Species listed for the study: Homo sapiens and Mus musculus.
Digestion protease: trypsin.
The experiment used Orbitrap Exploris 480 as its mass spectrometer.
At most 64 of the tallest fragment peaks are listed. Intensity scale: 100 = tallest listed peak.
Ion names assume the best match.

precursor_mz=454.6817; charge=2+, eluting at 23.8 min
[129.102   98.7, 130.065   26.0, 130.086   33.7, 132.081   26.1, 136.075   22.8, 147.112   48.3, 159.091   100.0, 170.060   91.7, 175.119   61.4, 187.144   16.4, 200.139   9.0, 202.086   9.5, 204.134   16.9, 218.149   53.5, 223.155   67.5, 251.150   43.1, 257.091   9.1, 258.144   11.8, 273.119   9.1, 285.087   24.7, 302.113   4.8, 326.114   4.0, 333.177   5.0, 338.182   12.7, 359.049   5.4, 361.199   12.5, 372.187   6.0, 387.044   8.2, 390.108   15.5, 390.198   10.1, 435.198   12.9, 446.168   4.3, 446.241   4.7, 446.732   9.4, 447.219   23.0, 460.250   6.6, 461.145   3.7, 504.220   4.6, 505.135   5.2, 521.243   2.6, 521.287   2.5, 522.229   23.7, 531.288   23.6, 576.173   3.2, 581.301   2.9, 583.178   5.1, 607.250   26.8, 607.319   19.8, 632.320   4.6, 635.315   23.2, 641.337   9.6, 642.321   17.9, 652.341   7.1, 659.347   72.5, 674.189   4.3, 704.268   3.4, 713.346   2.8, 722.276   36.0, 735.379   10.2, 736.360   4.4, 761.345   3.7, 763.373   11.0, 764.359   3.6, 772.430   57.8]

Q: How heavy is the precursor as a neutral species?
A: Using (m/z − 1.00728) × 2, the mass is 907.349 Da.

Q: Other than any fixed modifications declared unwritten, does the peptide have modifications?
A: Yes, it bears carbamidomethylation on C3.

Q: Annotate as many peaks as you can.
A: 147.112: y1 | 218.149: y2 | 333.177: y3 | 390.198: y4 | 447.219: y5 | 607.250: y6 | 722.276: y7 | 302.113: b2 | 129.102: y1-H2O | 130.086: y1-NH3 | 200.139: y2-H2O | 372.187: y4-H2O | 704.268: y7-H2O | 446.168: precursor-NH3^2+ | 390.108: internal DC[+57.0215]GG | 159.091: Imm-W

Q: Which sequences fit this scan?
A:
- WDC[+57.0215]GGDAK	99%